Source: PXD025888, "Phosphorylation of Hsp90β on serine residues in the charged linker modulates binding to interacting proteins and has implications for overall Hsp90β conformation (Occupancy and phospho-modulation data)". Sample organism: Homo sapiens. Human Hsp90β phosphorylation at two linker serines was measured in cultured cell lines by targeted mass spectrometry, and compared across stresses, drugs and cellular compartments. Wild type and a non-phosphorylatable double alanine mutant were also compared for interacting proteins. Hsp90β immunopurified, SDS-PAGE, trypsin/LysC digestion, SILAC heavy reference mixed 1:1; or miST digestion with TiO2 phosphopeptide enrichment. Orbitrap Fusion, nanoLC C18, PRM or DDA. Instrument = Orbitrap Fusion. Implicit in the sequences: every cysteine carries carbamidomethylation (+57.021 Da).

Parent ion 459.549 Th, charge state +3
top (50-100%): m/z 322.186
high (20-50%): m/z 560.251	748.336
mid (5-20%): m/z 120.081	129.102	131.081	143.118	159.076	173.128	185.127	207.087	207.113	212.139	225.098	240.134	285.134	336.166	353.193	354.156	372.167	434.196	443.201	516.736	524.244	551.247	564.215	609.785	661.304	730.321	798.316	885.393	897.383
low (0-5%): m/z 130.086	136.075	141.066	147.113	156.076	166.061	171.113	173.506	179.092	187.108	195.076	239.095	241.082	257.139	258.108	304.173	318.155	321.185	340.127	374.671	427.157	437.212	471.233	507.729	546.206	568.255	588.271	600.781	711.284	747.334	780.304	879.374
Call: GTVSFHSHSDHR(+10.01)
Confidence: 0.99
Competing matches: none close
Elemental formula: C51[13C]6H83N17[15N]4O19
Calculated monoisotopic mass: 1375.6257 Da
Intensity explained: 71%
Bonds covered: 10 of 11
Measured neutral mass: 1375.625 Da
Order not shown by the fragments: G1-T2
Interpreted peaks:
322.19 y2+
560.25 y9++
748.34 y6+
661.30 y5+
185.13 y1+
131.08 a2+
443.20 y7++
225.10 int(HS)
372.17 int(SFH)
159.08 b2+
434.20 y7-H2O++
609.79 y10++
524.24 y4+
551.25 y9-H2O++
354.16 int(SFH-H2O)
885.39 y7+
240.13 b3-H2O+
516.74 y8++
120.08 imm. F
730.32 y6-H2O+
285.13 int(FH)
207.09 int(HS-H2O)
141.07 b2-H2O+
304.17 y2-H2O+
427.16 int(SHSD)
340.13 int(HSD)
600.78 y10-H2O++
257.14 int(FH-CO)
374.67 y6++
187.11 int(VS)
437.21 y3+
471.23 int(VSFH)
507.73 y8-H2O++